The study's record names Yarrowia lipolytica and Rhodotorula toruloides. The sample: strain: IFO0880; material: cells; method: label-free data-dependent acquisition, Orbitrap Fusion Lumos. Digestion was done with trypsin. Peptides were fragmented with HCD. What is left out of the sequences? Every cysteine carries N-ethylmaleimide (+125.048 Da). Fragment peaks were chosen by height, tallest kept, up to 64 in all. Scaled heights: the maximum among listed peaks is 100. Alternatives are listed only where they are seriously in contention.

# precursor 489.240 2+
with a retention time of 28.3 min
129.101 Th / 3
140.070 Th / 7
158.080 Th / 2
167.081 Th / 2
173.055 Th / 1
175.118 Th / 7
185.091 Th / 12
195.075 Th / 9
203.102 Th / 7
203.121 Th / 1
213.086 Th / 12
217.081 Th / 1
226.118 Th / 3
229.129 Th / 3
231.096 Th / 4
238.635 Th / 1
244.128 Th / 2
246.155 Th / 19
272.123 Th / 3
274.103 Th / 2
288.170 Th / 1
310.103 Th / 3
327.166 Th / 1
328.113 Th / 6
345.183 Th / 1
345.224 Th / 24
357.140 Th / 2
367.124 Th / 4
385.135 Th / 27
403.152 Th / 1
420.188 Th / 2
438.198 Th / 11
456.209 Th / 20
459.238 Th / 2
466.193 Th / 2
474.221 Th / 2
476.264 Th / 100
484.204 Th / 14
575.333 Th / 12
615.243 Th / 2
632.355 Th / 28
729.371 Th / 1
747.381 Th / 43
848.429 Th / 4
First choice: ETDGVMVAR, firm
Modified residues: none; Monoisotopic mass: 976.4648 Da; Cleavages seen: 8 of 8; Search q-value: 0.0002; Stretches of unproven order: none
Annotation: 175.118: y1; 246.155: y2; 345.224: y3; 476.264: y4; 238.635: y4^2; 575.333: y5; 288.170: y5^2; 632.355: y6; 747.381: y7; 848.429: y8; 231.096: b2; 229.129: y2-NH3; 459.238: y4-NH3; 729.371: y7-H2O; 213.086: b2-H2O; 328.113: b3-H2O; 385.135: b4-H2O; 484.204: b5-H2O; 615.243: b6-H2O; 203.102: a2; 173.055: int. DG; 217.081: int. TD; 272.123: int. DGV; 274.103: int. TDG